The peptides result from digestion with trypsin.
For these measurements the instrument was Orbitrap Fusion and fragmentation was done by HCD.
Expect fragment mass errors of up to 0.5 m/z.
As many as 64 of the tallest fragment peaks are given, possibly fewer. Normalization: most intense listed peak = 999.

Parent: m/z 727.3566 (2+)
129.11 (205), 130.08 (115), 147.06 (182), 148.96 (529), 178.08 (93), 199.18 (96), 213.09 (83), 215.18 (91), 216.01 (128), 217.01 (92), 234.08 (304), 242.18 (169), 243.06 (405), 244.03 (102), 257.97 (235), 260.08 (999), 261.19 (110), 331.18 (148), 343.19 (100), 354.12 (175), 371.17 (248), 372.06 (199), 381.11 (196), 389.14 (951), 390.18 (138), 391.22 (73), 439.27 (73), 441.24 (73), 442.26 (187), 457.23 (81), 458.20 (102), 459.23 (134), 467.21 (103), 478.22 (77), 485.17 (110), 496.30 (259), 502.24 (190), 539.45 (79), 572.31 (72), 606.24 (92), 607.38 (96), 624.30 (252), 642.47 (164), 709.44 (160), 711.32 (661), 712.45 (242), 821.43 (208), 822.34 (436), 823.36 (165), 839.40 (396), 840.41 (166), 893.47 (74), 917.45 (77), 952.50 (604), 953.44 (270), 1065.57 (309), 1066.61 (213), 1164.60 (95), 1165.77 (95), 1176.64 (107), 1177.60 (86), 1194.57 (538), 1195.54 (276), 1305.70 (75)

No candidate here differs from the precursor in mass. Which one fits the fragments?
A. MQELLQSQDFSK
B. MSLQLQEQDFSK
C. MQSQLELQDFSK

Answer A: MQELLQSQDFSK. In terms of matched b and y ions, the counts are 13 for A, 6 for B and 7 for C.

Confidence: 99%
Fragment ions:
260.08: b2
389.14: b3
711.32: y6
952.50: y8
1194.57: y10
822.34: y7-NH3
243.06: b2-NH3
839.40: y7
1065.57: y9
234.08: y2
1195.54: y10+i
953.44: y8+i
496.30: y4
624.30: y5
371.17: b3-H2O
712.45: y6+i
1066.61: y9+i
129.11: y1-H2O
381.11: y3
502.24: b4
147.06: y1
242.18: b2-H2O
840.41: y7+i
823.36: y7-NH3+i
390.18: b3+i
485.17: b4-NH3
606.24: y5-H2O
478.22: y4-H2O
1305.70: y11-NH3